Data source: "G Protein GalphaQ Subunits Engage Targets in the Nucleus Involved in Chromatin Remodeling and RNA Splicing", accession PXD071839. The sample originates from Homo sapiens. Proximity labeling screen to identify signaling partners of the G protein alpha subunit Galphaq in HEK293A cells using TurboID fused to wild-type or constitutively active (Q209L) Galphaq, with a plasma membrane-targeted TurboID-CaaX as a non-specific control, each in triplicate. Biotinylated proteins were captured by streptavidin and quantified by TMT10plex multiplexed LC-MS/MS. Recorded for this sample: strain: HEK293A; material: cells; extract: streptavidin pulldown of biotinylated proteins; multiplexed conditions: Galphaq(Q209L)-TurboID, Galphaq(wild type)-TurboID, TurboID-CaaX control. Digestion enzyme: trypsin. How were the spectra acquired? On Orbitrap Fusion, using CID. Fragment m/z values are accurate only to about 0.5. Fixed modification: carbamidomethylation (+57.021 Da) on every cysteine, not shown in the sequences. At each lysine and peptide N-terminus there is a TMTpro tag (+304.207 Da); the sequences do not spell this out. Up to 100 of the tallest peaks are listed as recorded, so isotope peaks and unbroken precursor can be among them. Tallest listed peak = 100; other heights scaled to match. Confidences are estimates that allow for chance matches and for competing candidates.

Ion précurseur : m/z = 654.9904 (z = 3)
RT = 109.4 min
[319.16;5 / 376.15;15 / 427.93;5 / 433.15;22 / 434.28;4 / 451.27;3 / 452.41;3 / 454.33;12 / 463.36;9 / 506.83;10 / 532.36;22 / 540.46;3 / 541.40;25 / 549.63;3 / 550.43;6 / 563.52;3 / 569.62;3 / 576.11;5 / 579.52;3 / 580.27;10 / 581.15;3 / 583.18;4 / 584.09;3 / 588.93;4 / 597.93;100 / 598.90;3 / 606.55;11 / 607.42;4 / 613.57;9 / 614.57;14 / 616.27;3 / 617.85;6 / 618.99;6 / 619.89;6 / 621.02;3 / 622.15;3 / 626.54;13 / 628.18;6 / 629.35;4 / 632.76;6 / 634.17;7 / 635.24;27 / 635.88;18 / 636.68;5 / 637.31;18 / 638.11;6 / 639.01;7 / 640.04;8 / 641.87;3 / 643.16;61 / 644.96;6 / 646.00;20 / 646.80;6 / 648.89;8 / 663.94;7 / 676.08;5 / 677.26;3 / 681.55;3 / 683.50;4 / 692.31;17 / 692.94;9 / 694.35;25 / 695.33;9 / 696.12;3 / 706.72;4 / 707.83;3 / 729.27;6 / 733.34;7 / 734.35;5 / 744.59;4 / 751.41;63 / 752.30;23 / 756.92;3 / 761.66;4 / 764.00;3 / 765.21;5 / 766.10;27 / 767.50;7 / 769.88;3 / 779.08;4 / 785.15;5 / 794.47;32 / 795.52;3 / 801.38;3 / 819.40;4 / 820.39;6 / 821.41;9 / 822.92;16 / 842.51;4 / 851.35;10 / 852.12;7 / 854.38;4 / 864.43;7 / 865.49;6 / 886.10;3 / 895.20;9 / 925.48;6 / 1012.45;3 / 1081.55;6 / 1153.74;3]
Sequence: GSGGGFSASSLGGGFGGGSR
Estimated probability: 99%
Close rivals: n/a
Modified residues: only the fixed ones; Molecular formula: C76[13C]7H128N24[15N]2O29; Calculated monoisotopic mass: 1961.9516 Da; Mass error: -1.1 ppm; Share of listed intensity explained: 51%; Cleavages seen: 14 of 19; Protein: Keratin, type I cytoskeletal 9 (KRT9, P35527); Protein's organism: Homo sapiens; Observed mass: 1961.949 Da; Peptide ends: one end was not made by the enzyme; Residues the ladder does not order: S2-S7
Fragment annotation: 376.15 y4, 433.15 y5, 434.28 y5 isotope, 463.36 b8++, 506.83 b9++, 541.40 b10-H2O++, 580.27 y6, 581.15 y6 isotope, 597.93 b11-H2O++, 626.54 b12-H2O++, 635.24 b12++, 637.31 y7, 638.11 y7 isotope, 694.35 y8, 695.33 y8 isotope, 733.34 y9-H2O, 751.41 y9, 752.30 y9 isotope, 766.10 b15++, 794.47 b16++, 801.38 y19++, 822.92 b17++, 851.35 b18++, 854.38 b7, 864.43 y10, 895.20 b19++, 925.48 b8, 1012.45 b9